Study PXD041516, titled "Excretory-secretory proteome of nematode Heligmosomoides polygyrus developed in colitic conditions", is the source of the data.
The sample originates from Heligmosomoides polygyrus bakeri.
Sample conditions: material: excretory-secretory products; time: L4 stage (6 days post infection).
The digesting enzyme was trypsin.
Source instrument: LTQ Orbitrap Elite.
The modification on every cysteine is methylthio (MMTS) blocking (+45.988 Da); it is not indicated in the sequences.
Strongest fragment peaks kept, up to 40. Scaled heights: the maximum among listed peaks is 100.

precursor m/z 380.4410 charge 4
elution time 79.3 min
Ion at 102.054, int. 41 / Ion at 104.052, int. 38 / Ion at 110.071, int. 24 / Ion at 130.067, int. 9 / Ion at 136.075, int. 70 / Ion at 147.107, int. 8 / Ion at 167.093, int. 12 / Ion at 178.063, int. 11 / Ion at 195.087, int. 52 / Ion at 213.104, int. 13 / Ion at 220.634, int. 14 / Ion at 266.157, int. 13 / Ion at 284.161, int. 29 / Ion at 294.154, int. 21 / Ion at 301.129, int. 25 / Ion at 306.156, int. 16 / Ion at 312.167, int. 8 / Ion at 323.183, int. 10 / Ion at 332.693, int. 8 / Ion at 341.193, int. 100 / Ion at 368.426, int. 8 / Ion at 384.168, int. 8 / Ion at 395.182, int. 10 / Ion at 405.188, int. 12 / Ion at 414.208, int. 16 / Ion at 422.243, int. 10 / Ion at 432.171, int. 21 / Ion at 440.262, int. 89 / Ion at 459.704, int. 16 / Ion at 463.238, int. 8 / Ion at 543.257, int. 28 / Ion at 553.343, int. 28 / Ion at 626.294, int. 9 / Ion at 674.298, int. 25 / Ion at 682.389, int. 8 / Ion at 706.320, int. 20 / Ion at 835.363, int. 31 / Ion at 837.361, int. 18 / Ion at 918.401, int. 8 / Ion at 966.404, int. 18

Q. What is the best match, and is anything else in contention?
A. MYHIEYEIVGHK (prob. 99%)

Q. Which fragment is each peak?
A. 102.054 is E immonium; 104.052 is M immonium; 110.071 is H immonium; 136.075 is Y immonium; 167.093 is int(GH-CO); 195.087 is int(GH); 220.634 is y4²⁺; 294.154 is int(VGH); 301.129 is int(YH); 323.183 is y3-H2O; 332.693 is y6-H2O²⁺; 341.193 is y3; 432.171 is b3; 440.262 is y4; 463.238 is y11³⁺; 543.257 is int(YHIE); 553.343 is y5; 674.298 is b5; 682.389 is y6; 837.361 is b6; 966.404 is b7

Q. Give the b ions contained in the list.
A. b3, b5, b6 and b7.